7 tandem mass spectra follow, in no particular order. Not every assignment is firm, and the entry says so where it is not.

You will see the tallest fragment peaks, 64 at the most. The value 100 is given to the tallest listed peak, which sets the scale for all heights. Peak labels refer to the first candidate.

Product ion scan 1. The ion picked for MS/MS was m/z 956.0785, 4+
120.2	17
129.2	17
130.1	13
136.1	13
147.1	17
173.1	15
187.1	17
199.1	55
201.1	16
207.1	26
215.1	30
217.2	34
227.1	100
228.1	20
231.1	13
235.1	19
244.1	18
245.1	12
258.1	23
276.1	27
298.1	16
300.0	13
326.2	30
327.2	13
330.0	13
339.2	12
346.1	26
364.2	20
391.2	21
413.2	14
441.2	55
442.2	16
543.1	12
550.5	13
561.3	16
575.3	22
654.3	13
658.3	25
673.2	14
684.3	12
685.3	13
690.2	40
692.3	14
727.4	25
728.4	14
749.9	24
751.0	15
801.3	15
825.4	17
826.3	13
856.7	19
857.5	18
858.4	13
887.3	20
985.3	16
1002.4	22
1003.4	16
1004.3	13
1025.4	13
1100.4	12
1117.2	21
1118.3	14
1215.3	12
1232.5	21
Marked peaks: none
Peptide: unidentified

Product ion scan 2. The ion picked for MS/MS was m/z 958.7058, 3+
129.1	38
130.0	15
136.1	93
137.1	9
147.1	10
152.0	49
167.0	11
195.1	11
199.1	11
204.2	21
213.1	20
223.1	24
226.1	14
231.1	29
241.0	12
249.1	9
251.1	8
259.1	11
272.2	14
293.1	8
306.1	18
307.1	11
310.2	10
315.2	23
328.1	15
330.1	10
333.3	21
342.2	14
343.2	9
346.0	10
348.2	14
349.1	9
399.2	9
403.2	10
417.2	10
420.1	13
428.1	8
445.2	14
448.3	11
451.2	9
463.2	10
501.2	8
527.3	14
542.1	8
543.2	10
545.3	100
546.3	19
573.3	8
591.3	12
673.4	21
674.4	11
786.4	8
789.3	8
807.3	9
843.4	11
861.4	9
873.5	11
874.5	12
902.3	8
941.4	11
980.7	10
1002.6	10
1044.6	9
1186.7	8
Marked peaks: y1-H2O 129.1; immonium Y 136.1; y1 147.1; y2 204.2; a2 231.1; b2-H2O 241.0; b2 259.1; y3-H2O 315.2; b3-H2O 328.1; y3 333.3; b3 346.0; y4 448.3; y5-H2O 527.3; y5 545.3; y5 iso1 546.3; y6 673.4; y6 iso1 674.4; y7 786.4; y20+++ 789.3; y8 873.5; y9 1002.6
Peptide: EESYES(+79.97)SGEHES(+79.97)LTM(+15.99)ESLKPDEGK, very weak or EESYES(+79.97)SGEHESLT(+79.97)M(+15.99)ESLKPDEGK, very weak or EESYES(+79.97)S(+79.97)GEHESLTM(+15.99)ESLKPDEGK, very weak or EESYESS(+79.97)GEHES(+79.97)LTM(+15.99)ESLKPDEGK, very weak

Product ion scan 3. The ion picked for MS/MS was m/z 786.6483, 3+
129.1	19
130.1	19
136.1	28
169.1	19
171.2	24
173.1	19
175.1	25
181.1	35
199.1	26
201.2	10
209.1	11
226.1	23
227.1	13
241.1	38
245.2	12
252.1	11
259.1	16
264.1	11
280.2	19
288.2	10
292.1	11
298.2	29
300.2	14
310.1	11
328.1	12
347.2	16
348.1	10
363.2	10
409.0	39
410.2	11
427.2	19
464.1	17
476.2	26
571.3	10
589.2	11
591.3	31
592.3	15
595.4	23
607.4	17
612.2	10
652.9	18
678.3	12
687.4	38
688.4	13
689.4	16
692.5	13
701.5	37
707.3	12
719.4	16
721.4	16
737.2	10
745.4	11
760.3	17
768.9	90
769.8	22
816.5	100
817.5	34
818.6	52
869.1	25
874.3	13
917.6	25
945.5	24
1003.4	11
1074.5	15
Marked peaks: immonium Y 136.1; b2 169.1; y1 175.1; b3-H2O 280.2; b3 298.2; y3 347.2; y7++ 409.0; b4 427.2; y4 476.2; y5 591.3; y5 iso1 592.3; y10++ 595.4; y11++ 652.9; y12-H3PO4++ 687.4; b12++ 707.3; y6 719.4; y13-H3PO4++ 768.9; y7 816.5; y7 iso1 817.5; y15-H3PO4++ 869.1; y16-H3PO4++ or y15++ 917.6; y8 945.5; y9 1074.5
Peptide: (-18.01)-EGEEPTVYS(+79.97)DDEEPKDETAR, very strong

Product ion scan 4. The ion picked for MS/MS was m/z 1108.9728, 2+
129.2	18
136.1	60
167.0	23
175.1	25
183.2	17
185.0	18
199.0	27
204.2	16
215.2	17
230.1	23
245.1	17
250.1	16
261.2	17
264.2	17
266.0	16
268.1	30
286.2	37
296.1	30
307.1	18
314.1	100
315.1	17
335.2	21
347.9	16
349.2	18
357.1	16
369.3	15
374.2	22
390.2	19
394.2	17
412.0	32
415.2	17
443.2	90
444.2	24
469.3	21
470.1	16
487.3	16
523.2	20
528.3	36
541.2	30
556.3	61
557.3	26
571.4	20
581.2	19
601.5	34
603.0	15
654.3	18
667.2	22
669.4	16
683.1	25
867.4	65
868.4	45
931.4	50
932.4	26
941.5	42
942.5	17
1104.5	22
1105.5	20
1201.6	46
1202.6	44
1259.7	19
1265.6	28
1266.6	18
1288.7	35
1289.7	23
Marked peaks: none
Peptide: not identified

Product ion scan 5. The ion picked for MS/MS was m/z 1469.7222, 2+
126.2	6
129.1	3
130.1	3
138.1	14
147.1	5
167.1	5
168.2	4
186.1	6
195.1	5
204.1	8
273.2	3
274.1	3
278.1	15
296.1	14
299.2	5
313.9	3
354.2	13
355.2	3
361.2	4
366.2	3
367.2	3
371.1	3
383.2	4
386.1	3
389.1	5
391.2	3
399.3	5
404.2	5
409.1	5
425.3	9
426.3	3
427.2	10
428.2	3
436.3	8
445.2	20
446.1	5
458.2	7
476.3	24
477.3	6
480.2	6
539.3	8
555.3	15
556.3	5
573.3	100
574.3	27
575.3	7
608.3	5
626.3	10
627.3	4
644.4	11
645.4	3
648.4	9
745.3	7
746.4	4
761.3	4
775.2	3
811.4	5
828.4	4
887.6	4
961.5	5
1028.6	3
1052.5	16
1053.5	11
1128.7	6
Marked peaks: y1-H2O 129.1; y1-NH3 130.1; y1 147.1; y2 278.1; b3 354.2; b3 iso1 355.2; y3-H2O 361.2; b4 425.3; b4 iso1 426.3; y4-H2O 458.2; y4 476.3; y4 iso1 477.3; b5 539.3; y5-H2O 555.3; y5 573.3; y5 iso1 574.3; b6-H2O 608.3; b6 626.3; y6 644.4; y6 iso1 645.4; y7 745.3; b8-NH3 811.4; b8 828.4; b10 1028.6; y10 1052.5; y10 iso1 1053.5
Peptide: (-17.03)-QELANSSDVTLPDRPLS(+79.97)PPLTAPPTMK, very strong

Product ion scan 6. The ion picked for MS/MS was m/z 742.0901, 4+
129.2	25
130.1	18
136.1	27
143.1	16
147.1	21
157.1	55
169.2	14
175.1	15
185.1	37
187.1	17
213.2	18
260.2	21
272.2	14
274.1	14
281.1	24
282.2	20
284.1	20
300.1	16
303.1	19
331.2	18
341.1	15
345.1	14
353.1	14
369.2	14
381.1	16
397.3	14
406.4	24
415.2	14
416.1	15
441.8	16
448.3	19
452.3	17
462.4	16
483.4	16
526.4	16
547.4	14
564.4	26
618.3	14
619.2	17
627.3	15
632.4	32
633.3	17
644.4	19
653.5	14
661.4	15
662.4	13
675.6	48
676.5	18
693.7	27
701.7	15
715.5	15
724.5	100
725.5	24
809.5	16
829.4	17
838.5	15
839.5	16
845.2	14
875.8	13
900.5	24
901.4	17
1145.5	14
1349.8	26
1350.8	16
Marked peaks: none
Peptide: not identified

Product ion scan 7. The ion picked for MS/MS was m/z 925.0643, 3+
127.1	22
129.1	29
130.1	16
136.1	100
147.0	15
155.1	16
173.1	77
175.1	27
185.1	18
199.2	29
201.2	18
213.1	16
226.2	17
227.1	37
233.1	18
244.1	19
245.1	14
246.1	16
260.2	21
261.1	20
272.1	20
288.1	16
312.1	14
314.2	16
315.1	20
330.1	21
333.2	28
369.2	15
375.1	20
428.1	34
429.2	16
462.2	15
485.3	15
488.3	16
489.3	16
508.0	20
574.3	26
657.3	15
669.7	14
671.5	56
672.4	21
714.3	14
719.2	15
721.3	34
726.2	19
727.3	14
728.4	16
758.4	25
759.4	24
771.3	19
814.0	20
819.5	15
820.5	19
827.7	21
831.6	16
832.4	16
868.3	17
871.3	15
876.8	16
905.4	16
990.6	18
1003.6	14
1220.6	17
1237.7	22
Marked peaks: none
Peptide: not identified

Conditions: The sample was prepared from Mus musculus. Acquisition instrument: Orbitrap Fusion Lumos. Expect fragment mass errors of up to 0.5 m/z.